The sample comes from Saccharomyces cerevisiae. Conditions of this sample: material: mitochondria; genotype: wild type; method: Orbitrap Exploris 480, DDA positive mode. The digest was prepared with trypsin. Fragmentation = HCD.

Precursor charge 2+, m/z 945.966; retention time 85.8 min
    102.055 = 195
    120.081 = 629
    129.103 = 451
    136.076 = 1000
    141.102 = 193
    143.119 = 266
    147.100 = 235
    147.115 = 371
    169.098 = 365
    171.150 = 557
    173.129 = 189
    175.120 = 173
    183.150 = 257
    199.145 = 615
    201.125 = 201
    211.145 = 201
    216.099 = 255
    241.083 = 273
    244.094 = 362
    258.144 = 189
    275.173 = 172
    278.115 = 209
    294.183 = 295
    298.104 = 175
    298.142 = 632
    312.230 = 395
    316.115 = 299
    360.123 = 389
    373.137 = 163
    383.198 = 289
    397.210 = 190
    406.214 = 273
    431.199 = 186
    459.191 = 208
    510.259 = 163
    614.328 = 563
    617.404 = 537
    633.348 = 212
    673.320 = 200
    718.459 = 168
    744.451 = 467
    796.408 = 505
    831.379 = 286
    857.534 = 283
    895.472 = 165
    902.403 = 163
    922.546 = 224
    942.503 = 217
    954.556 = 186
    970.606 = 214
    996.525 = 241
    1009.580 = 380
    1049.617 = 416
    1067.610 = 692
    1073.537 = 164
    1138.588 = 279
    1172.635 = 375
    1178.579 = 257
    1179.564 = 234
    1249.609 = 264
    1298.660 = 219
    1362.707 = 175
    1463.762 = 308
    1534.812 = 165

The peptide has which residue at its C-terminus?
Lysine, i.e. K.

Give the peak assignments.
| m/z | ion |
|---|---|
| 102.055 | immonium E |
| 120.081 | immonium F |
| 129.103 | a2 |
| 136.076 | immonium Y |
| 147.115 | y1 |
| 294.183 | y2 |
| 373.137 | int(NEE) |
| 510.259 | y4 |
| 673.320 | y5 |
| 831.379 | y7 |
| 1073.537 | y9-H2O |
| 1178.579 | y10 |
| 1249.609 | y11 |
| 1362.707 | y12 |

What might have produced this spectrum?
GVNEELASFISAYSEFK (99%)
Looks chimeric with: EEGIGSFYSGFTPILFK/2 at m/z 946.48, with b3 316.115, y5 617.404, y8 922.546, y9 1009.580, y10 1172.635, y13 1463.762